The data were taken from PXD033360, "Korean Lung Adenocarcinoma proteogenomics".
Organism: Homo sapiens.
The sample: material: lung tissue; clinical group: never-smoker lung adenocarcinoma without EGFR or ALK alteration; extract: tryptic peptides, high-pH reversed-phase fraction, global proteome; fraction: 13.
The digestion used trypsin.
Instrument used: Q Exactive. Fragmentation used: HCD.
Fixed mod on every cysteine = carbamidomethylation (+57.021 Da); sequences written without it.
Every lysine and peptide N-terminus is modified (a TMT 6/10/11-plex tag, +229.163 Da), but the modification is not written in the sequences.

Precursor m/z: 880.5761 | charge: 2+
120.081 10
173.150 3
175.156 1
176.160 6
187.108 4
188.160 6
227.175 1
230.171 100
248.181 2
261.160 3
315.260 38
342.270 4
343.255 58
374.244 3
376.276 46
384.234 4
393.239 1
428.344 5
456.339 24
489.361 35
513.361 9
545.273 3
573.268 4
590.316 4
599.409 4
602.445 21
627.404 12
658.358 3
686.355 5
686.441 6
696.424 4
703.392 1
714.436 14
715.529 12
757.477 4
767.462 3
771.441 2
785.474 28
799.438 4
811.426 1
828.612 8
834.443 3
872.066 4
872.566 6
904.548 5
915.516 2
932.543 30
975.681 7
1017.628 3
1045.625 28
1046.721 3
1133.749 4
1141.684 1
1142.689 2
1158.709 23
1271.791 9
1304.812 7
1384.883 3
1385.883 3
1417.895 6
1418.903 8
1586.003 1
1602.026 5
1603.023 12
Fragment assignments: {"376.276": "y1", "489.361": "y2", "602.445": "y3", "715.529": "y4", "828.612": "y5", "975.681": "y6", "1046.721": "y7", "1133.749": "y8", "1304.812": "y10", "1417.895": "y11", "343.255": "b1", "456.339": "b2", "513.361": "b3", "627.404": "b4", "714.436": "b5", "785.474": "b6", "932.543": "b7", "1045.625": "b8", "1158.709": "b9", "1271.791": "b10", "1384.883": "b11", "696.424": "b5-18", "767.462": "b6-18", "915.516": "b7-17", "1141.684": "b9-17", "315.260": "a1", "428.344": "a2", "599.409": "a4", "686.441": "a5", "757.477": "a6", "904.548": "a7", "1017.628": "a8", "872.066": "precursor-17^2", "227.175": "LL internal", "261.160": "FL internal", "374.244": "FLL internal", "120.081": "immonium F", "230.171": "tag ion", "872.566": "precursor-17^2 isotope", "1385.883": "b11 isotope", "1418.903": "y11 isotope"}
Best hit: IIGNSAFLLILK
P(correct): 99%
PTMs: only the fixed ones; Chemical formula: C79[13C]8H148N16[15N]2O19; Calculated monoisotopic mass: 1759.1377 Da; Matched intensity: 88%; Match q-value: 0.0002; From protein: Alpha-mannosidase 2 (MAN2A1, Q16706); Taxon: Homo sapiens; Precursor neutral mass: 1759.138 Da